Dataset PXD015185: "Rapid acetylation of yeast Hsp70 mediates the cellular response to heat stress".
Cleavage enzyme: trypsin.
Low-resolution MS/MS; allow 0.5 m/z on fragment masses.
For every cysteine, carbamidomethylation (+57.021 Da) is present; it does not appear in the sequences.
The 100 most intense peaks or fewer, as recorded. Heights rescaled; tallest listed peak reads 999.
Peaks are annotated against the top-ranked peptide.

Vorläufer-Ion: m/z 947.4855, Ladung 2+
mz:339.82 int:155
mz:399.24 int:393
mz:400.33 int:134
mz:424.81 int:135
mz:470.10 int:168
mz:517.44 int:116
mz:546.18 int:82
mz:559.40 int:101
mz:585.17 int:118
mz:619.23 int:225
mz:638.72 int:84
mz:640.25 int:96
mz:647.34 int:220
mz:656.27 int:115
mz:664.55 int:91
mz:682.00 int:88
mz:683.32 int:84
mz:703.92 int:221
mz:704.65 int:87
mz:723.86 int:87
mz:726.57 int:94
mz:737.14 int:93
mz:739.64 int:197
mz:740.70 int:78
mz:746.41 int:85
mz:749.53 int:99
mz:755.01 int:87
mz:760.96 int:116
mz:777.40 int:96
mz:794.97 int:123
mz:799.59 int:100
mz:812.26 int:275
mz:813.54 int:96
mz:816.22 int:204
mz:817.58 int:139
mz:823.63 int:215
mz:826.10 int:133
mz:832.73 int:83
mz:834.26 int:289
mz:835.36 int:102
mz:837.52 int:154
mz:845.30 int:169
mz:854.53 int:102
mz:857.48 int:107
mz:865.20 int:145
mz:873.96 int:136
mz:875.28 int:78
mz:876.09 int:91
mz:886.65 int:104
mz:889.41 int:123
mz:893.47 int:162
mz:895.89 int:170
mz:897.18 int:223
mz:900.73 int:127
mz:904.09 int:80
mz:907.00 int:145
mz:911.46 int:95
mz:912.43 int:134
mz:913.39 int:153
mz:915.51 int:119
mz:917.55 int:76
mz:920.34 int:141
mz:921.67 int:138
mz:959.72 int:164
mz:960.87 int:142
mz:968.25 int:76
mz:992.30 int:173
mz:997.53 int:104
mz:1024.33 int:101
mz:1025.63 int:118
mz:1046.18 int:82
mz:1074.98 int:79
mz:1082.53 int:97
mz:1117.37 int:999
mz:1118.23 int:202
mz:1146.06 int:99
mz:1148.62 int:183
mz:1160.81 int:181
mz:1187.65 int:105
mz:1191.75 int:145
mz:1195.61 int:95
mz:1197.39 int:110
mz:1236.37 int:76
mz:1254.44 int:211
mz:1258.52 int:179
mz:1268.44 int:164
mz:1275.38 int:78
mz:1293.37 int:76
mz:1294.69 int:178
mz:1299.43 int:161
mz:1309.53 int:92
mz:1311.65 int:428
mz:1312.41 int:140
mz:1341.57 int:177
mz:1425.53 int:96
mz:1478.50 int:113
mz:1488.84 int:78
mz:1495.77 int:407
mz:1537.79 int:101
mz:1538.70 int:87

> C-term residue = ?
Arginine, written R.

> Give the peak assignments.
y3 +HSR = 399.24, y5 +AD = 585.17, y7 +LN = 812.26, y10 +GTF = 1117.37, y11 +H = 1254.44, y12 +G = 1311.65, y12^2 = 656.27, y14 +LI = 1537.79, b4 = 470.10, b6 +IG = 640.25, b7 +H = 777.40, b8 +G = 834.26, b11 +TFL = 1195.61, b12 +N = 1309.53, b14 +AD = 1495.77, y11-18 = 1236.37, y12-18 = 1293.37, b9-18 = 917.55, y3 isotope = 400.33, b8 isotope = 835.36, y10 isotope = 1118.23, y14 isotope = 1538.70

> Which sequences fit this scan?
* NIELIGHGTFLNADHSR (very high)

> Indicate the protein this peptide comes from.
Ribosome biogenesis protein TSR1 (TSR1, Q07381), residues 679 to 695.

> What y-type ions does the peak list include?
y3, y5, y7, y10, y11, y12 and y14.

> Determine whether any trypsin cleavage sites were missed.
None were missed.